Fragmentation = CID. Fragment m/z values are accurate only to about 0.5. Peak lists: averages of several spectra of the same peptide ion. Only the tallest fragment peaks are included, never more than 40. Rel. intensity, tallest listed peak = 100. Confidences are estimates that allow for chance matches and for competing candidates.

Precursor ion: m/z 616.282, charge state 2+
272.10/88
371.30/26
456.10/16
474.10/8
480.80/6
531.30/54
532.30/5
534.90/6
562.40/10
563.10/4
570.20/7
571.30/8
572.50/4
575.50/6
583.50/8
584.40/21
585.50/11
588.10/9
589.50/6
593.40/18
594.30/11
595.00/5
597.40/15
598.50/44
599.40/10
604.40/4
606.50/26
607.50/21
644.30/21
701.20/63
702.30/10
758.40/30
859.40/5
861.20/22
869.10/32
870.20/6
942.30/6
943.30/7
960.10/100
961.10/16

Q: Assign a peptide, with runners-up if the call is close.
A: C(pyrocam)QTTNIC(cam)VPR
Estimated probability: 0.99

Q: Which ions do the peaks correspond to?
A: 272.10: y2 or b2, 371.30: y3, 456.10: b4-H2O, 474.10: b4, 480.80: y8^2, 531.30: y4, 532.30: y4+i, 570.20: b5-H2O, 571.30: b5-NH3, 588.10: b5, 644.30: y5, 701.20: b6, 702.30: b6+i, 758.40: y6, 859.40: y7, 861.20: b7, 960.10: b8 or y8

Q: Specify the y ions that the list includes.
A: y3, y4, y5, y6, y7 and y8.

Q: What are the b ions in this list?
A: b4, b5, b6 and b7.